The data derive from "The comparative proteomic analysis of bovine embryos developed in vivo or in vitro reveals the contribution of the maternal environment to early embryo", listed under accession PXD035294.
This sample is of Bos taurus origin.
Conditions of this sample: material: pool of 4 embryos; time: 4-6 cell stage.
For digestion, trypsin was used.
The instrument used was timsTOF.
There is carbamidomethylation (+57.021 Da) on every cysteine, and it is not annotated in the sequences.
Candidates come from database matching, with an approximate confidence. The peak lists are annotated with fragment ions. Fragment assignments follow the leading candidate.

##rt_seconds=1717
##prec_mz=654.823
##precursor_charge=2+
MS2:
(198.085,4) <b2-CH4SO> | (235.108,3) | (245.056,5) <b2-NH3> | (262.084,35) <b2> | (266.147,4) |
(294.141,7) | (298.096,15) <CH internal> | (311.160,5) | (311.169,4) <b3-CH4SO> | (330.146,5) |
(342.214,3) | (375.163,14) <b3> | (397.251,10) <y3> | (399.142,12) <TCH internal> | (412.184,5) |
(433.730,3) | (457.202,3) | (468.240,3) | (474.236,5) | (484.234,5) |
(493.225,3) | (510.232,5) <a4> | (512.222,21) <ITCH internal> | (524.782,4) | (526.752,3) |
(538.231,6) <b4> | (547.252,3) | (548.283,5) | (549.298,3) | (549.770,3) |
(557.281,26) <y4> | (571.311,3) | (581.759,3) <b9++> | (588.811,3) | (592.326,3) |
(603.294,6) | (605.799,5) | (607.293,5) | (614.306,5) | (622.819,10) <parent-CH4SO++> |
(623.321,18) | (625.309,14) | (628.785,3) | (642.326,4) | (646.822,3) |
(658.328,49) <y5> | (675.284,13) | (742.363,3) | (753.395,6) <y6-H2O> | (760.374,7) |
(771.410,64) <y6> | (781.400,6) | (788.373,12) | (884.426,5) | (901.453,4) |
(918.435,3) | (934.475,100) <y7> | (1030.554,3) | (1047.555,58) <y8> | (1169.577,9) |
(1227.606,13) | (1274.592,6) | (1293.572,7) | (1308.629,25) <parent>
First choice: NM(ox)IYITCHLK
Chance of being right: 99%
Chemical formula: C57H93N15O16S2 | Calculated monoisotopic mass: 1307.6366 Da | Intensity explained: 67% | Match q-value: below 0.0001 | Order not fixed by the main ion series: N1-M2, H8-L9